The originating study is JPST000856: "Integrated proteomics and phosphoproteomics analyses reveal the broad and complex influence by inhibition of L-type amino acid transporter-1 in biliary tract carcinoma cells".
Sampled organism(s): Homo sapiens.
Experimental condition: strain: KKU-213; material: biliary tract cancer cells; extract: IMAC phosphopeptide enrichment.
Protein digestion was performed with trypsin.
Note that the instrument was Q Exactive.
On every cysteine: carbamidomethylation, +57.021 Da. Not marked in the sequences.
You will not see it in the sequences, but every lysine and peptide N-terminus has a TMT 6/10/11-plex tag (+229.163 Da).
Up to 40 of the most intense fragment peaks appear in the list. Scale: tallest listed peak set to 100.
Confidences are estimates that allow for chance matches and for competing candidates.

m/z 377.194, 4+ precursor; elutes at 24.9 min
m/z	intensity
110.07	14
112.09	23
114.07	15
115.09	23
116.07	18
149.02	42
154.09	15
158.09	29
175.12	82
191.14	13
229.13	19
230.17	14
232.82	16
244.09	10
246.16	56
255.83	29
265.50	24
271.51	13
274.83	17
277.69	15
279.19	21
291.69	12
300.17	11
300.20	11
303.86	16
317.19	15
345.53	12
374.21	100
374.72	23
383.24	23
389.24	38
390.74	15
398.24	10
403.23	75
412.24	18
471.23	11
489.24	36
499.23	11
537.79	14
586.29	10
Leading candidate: GRRPS[Phospho]GPDGAAR
Confidence: near certain, 99%
Intensity explained: 49%; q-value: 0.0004; Protein match: Polyhomeotic-like protein 3 (PHC3, Q8NDX5); Observed mass: 1504.747 Da; Residues the ladder does not order: G1-R3, S5-G6
Annotation:
112.09 imm R-NH3
158.09 y1-NH3
175.12 y1
229.13 y2-NH3
230.17 intact tag
232.82 b4^3
244.09 internal-DGA
246.16 y2
291.69 b3-NH3^2
300.17 y3-NH3
300.20 b3^2
317.19 y3
374.21 y4
383.24 b5-H3PO4^2
471.23 y5-H2O
489.24 y5
586.29 y6